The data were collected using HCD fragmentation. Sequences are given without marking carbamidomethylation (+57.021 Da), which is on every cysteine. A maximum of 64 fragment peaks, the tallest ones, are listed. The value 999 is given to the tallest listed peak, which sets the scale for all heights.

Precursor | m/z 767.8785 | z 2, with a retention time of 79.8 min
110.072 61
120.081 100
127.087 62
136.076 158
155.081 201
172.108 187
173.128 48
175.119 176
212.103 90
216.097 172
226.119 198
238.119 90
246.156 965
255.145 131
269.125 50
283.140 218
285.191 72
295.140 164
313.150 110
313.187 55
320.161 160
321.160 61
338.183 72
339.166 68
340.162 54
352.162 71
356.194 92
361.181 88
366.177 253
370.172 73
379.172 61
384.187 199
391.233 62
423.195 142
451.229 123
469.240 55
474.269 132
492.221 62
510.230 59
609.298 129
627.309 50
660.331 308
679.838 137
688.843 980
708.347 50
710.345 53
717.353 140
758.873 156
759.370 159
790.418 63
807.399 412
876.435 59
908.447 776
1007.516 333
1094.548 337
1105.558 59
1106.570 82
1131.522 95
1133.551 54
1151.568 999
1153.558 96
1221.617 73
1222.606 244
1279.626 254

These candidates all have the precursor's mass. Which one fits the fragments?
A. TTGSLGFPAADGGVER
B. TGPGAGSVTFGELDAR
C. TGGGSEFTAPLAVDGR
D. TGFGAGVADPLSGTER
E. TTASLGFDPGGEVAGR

Option B: TGPGAGSVTFGELDAR.

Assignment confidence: 99%
Matched peaks: y1 175.12; y2 246.16; y3 361.18; y4 474.27; y6 660.33; y7 807.40; y8 908.45; y9 1007.52; y10 1094.55; y11 1151.57; y12 1222.61; y13 1279.63; y14^2+ 688.84; y15^2+ 717.35; b4 313.15; b5 384.19; b8 627.31; y11-18 1133.55; y14-18^2+ 679.84; y15-18^2+ 708.35; b3-18 238.12; b4-18 295.14; b5-18 366.18; b6-18 423.20; b7-18 510.23; b8-18 609.30; b9-18 710.35; a5 356.19; parent-18^2+ 758.87; parent-17^2+ 759.37; GP-28 internal 127.09; GP internal 155.08; GPG internal 212.10; AGS internal 216.10; PGA internal 226.12; GPGA internal 283.14; PGAGS internal 370.17; PGAGSV internal 469.24; imm. F 120.08